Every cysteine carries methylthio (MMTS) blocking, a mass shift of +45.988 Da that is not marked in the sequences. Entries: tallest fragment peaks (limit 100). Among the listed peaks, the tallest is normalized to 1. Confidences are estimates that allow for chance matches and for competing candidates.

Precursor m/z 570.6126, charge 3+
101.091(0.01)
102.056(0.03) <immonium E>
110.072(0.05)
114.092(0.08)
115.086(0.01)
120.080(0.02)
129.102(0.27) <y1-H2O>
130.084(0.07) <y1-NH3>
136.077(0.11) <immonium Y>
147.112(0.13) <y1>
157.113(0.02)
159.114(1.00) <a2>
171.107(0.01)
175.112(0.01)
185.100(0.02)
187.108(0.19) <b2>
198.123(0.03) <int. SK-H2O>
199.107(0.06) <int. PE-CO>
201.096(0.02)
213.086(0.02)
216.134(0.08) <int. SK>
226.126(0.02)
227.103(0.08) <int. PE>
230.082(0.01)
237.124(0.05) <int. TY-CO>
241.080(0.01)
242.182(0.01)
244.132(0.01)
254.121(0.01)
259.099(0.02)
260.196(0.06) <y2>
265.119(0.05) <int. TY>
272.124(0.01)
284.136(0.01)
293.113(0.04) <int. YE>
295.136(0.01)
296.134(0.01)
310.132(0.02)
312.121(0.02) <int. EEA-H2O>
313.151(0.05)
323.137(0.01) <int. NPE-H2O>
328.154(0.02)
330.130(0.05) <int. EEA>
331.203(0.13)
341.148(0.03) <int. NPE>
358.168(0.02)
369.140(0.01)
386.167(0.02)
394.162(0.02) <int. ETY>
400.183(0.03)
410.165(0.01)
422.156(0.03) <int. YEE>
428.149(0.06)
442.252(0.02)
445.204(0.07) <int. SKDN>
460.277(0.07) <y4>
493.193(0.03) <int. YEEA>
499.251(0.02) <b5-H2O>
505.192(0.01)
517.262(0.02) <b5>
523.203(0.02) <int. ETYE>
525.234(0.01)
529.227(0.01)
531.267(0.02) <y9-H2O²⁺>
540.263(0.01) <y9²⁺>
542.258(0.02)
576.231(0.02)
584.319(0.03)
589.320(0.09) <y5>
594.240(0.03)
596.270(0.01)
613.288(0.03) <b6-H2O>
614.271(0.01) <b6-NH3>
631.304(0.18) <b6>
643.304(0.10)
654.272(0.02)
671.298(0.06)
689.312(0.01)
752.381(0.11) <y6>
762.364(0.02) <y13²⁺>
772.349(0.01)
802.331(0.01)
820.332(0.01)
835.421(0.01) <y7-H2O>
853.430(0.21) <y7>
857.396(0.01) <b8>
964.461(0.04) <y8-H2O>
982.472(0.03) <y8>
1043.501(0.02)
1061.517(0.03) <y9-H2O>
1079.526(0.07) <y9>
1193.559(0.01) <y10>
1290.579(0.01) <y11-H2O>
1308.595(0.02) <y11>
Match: SVSKDNPETYEEALK (99%)
Calculated mass: 1708.8156 Da; Error: +0.2 ppm; Intensity explained: 74%; Backbone bonds with an ion: 11 of 14; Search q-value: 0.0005; Neutral mass: 1708.816 Da

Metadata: Sample source (organism): Solanum tuberosum. Experimental condition: material: tuber tissue. Protein digestion was performed with trypsin. MS instrument: Q Exactive.